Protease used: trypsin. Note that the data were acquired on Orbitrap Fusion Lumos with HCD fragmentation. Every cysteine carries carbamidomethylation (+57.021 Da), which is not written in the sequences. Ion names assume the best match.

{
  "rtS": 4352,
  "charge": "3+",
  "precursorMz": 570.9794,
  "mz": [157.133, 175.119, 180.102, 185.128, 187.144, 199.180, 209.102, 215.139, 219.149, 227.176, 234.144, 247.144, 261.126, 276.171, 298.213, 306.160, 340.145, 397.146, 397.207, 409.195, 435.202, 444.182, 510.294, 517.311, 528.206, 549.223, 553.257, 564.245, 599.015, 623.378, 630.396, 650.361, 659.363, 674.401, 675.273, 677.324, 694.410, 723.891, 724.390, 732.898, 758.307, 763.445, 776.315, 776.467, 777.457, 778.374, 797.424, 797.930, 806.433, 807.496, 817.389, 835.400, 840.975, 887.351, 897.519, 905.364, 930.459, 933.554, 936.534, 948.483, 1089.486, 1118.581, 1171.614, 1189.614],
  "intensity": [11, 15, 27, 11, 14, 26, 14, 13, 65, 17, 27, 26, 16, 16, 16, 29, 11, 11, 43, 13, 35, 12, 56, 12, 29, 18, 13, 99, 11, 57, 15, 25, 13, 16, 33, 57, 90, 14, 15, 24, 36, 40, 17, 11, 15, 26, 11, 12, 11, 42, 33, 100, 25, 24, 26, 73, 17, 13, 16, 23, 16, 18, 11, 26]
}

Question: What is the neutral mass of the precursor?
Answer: The calculation (m/z − 1.00728) × 3 returns 1709.916 Da.

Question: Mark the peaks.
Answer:
  175.119 y1
  187.144 int. TL-CO
  199.180 int. LL-CO
  209.102 y3-H2O^2+
  215.139 int. TL
  219.149 a2
  227.176 int. LL
  247.144 b2
  276.171 int. FK
  306.160 y2
  409.195 y7-H2O^2+
  435.202 y3
  564.245 y4
  650.361 b6
  659.363 y12^2+
  677.324 y5
  723.891 y13-H2O^2+
  724.390 y13-NH3^2+
  732.898 y13^2+
  763.445 b7
  778.374 y6
  797.424 y14-H2O^2+
  797.930 y14-H2O^2+ iso1
  806.433 y14^2+
  817.389 y7-H2O
  835.400 y7
  930.459 y8-H2O
  933.554 b9
  948.483 y8
  1118.581 y10
  1171.614 y11-H2O
  1189.614 y11

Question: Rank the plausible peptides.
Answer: VFFKAGLLGTLEEMR (confidence 99%)
Probable second peptide in the scan: AHMGMFTELAILYSK [z=3] - y2 234.144, b3 340.145, y3 397.207, y4 510.294, b5 528.206, y5 623.378, b6 675.273, y6 694.410, y7 807.496, b8 905.364, y8 936.534, b10 1089.486